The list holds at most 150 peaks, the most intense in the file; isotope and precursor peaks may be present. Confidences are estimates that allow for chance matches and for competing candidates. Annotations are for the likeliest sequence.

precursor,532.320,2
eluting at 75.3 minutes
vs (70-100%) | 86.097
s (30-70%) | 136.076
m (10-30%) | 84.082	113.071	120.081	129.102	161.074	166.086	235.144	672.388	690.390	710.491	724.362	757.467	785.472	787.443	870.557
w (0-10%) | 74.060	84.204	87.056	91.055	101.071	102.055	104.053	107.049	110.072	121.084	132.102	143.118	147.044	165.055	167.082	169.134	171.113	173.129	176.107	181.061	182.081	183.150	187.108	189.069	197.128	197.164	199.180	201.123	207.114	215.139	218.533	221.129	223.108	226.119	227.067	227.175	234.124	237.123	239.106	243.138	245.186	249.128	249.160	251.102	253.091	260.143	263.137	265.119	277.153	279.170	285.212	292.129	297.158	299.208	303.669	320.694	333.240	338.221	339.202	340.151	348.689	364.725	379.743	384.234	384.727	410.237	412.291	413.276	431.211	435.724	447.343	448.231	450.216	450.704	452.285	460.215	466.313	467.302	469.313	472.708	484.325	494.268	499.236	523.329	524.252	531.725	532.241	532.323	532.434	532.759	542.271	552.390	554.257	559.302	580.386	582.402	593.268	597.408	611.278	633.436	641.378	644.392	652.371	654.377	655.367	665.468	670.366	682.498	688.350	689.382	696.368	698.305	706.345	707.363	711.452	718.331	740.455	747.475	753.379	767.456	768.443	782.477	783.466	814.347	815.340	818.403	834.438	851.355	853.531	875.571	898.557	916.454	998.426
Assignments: {"166.086": "y1", "279.170": "y2", "633.436": "y5", "747.475": "y6", "875.571": "y7", "189.069": "b2", "431.211": "b4", "559.302": "b5", "672.388": "b6", "785.472": "b7", "898.557": "b8", "542.271": "b5-NH3", "654.377": "b6-H2O", "655.367": "b6-NH3", "767.456": "b7-H2O", "768.443": "b7-NH3", "384.234": "b7-H2O^2", "384.727": "b7-NH3^2", "161.074": "a2", "644.392": "a6", "870.557": "a8", "532.323": "p^2", "469.313": "internal NKIL", "484.325": "internal KNKI", "84.082": "immonium K-NH3", "86.097": "immonium L/I", "87.056": "immonium N", "104.053": "immonium M", "120.081": "immonium F", "121.084": "immonium F 13C"}
Shortlist:
- GMKNKILIF (99%)
Molecular formula: C50H86N12O11S
Monoisotopic mass: 1062.6260 Da
Bond coverage: 7 of 8
Measured neutral mass: 1062.625 Da
Residues the ladder does not order: G1-M2

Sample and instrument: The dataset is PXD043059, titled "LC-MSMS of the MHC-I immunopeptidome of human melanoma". The sample was taken from Homo sapiens. Experimental condition: extract: MHC class I immunoprecipitated peptides. Digestion enzyme: none used. Which instrument? orbitrap.